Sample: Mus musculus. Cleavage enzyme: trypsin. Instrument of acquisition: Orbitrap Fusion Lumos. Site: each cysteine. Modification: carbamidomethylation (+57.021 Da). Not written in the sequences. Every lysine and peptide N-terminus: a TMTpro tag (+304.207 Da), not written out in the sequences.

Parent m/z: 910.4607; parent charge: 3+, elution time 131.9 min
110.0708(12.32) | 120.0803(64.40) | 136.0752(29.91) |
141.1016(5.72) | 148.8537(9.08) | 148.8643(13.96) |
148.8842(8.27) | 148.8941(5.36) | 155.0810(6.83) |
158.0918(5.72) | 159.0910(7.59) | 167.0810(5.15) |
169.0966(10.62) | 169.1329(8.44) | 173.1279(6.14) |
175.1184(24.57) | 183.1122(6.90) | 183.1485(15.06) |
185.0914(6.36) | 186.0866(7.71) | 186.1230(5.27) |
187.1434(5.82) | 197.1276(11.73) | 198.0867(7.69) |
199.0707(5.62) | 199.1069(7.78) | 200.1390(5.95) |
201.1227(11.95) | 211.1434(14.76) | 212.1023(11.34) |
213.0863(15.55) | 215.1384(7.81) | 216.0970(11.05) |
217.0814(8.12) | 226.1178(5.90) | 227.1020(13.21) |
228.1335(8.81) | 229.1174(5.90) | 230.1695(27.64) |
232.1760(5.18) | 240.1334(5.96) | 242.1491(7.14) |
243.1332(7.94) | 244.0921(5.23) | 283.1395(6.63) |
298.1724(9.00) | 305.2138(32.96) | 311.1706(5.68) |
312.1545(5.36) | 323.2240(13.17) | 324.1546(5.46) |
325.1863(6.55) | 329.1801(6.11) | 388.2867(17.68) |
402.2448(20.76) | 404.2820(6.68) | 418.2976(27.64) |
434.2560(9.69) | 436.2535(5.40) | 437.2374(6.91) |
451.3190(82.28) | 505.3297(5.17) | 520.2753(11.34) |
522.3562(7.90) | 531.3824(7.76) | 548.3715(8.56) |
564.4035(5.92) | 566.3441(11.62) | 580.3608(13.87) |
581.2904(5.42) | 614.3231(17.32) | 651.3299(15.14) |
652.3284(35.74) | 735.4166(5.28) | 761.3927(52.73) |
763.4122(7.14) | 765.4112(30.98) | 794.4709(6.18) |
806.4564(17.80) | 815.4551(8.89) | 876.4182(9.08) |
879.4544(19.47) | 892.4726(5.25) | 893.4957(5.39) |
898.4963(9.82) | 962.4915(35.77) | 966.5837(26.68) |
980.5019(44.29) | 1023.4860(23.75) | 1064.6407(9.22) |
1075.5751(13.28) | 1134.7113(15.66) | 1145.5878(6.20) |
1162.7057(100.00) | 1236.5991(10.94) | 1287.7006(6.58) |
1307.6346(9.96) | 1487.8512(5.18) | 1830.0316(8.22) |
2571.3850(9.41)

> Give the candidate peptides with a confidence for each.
{"EM[Oxidation]ALNTLSEIANVFDFPDLNR": "99%"}

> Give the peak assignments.
120.08  immonium F
761.39  y6
980.50  b6
962.49  b6-18
652.33  b3
305.21  whole tag
765.41  b4
175.12  y1
1023.49  y8
402.24  y3
879.45  b5
614.32  y5
1075.58  b7-18
1236.60  y10
1307.63  y11
434.26  b1
876.42  y7
815.46  b5-64
329.18  int. LNT
158.09  y1-17
311.17  int. LNT-18
581.29  b2